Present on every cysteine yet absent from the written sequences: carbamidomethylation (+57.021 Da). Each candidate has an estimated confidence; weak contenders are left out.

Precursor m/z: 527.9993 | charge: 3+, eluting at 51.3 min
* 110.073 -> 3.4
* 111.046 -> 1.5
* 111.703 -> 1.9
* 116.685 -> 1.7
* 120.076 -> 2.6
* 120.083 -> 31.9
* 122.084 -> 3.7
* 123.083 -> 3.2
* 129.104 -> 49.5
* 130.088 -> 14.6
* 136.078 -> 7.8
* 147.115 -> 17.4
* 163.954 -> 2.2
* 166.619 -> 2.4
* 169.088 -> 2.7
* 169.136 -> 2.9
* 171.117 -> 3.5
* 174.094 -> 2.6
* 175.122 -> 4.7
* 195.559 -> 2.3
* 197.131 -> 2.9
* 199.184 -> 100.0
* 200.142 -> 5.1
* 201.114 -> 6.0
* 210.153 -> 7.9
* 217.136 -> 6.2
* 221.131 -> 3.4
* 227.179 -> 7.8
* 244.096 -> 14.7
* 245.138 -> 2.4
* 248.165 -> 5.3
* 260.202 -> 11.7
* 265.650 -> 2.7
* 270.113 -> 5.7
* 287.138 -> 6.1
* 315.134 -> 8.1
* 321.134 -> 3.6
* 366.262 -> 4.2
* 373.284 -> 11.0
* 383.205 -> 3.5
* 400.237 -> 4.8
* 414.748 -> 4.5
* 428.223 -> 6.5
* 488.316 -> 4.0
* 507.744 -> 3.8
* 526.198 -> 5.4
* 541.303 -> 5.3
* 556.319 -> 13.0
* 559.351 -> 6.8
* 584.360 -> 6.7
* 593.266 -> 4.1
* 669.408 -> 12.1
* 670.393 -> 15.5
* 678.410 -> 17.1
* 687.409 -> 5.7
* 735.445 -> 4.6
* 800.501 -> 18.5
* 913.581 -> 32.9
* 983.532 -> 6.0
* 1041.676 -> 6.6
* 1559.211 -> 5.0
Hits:
#1 NSLIIKLIQADILK	very high
PTMs: none; Chemical formula: C73H132N18O20; Intensity explained: 38%; Cleavages seen: 9 of 13; Protein: Neurotrophin-3 (NTF3, P20783); Location: 32-45; Organism: Homo sapiens; Stretches of unproven order: N1-I5
Annotation:
129.104: y1-H2O
130.088: y1-NH3
147.115: y1
260.202: y2
315.134: internal QAD
373.284: y3
488.316: y4
559.351: y5
669.408: y6-H2O
670.393: y6-NH3
687.409: y6
800.501: y7
913.581: y8
1041.676: y9

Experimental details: Origin (species): Homo sapiens. The data were collected using HCD fragmentation.